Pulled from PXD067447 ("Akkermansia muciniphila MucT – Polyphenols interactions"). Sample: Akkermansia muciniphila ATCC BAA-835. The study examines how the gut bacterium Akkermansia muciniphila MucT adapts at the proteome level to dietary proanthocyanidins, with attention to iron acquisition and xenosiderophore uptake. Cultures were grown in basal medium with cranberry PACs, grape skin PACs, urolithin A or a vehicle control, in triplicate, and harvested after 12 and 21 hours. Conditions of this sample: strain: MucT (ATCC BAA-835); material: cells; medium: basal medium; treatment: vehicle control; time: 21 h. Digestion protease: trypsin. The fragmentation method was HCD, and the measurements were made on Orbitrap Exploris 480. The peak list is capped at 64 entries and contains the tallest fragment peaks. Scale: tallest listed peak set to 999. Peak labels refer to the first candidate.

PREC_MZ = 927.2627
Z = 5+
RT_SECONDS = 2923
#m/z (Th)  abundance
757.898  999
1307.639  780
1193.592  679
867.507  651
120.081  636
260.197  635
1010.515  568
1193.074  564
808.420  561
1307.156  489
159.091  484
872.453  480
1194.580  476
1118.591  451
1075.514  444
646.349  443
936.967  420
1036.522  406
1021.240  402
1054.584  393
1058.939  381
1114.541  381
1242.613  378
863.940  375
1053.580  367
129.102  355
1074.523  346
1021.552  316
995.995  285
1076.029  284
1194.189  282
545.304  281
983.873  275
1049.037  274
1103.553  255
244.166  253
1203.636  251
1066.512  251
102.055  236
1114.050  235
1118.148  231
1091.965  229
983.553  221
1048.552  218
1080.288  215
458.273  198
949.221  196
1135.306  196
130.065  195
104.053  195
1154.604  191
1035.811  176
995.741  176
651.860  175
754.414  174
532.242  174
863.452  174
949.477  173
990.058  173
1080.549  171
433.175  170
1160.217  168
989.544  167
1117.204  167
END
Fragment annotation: 260.197 y2 +LK | 989.544 y8 | 651.860 y11 2+ +AEL | 757.898 y13 2+ +PD | 808.420 y14 2+ +T | 872.453 y15 2+ +Q | 936.967 y16 2+ +E | 1010.515 y17 2+ +F | 1117.204 y29 3+ | 1160.217 y30 3+ +E | 754.414 b7 | 867.507 b8 +L | 1053.580 b9 +W | 1114.050 b19 2+ | 1193.074 b21 2+ +TG | 1242.613 b22 2+ +V | 129.102 y1-H2O | 863.452 y15-H2O 2+ | 863.940 y15-NH3 2+ | 1066.512 y18-NH3 2+ | 1194.580 y21-H2O 2+ | 102.055 a1 | 104.053 M immonium | 120.081 F immonium | 159.091 W immonium | 1054.584 b9 13C
Top candidate: EIGRQIGLWTEEDSPDRLMTGVEFEQTPDAELLDRVMDLK
Certainty: high, 90%
Modifications: none
Calculated mass: 4631.2524 Da
Share of listed intensity explained: 48%
Bond coverage: 16 of 39
Protein match: P-type Ca(2+) transporter (Amuc_0218, B2UMB2)
Species: Akkermansia muciniphila